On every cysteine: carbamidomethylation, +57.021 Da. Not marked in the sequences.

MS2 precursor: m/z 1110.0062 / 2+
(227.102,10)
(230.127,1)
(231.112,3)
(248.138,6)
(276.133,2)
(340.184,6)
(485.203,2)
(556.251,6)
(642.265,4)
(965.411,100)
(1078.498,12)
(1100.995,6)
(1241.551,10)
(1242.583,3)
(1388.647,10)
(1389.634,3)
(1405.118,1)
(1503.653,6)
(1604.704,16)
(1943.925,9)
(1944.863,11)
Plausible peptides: {"QFPEITDFYLPPEGCSYR": "very likely, 90%"}
Formula: C102H143N23O31S
Calculated mass: 2218.0041 Da
Precursor mass error: -2.8 ppm
Share of listed intensity explained: 79%
Bond coverage: 7 of 17
Source protein: 3-octaprenyl-4-hydroxybenzoate carboxy-lyase (ubiD, Q88CG8)
Order taken from the database: Q1-F2, P3-I5, D7-F8, P11-E13, G14-R18
Interpreted peaks:
(227.102,10) = internal-PE
(230.127,1) = ?
(231.112,3) = ?
(248.138,6) = a2+
(276.133,2) = b2+
(340.184,6) = internal-PEI
(485.203,2) = b4-NH3+
(556.251,6) = ?
(642.265,4) = y5+
(965.411,100) = y8+
(1078.498,12) = y9+
(1100.995,6) = p-H2O++
(1241.551,10) = y10+
(1242.583,3) = ?
(1388.647,10) = ?
(1389.634,3) = ?
(1405.118,1) = ?
(1503.653,6) = y12+
(1604.704,16) = y13+
(1943.925,9) = ?
(1944.863,11) = ?

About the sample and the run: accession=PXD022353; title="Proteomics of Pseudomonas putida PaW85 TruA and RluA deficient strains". Origin (species): Pseudomonas putida KT2440. Proteins were subjected to digestion with trypsin. Spectrometer: LTQ Orbitrap XL.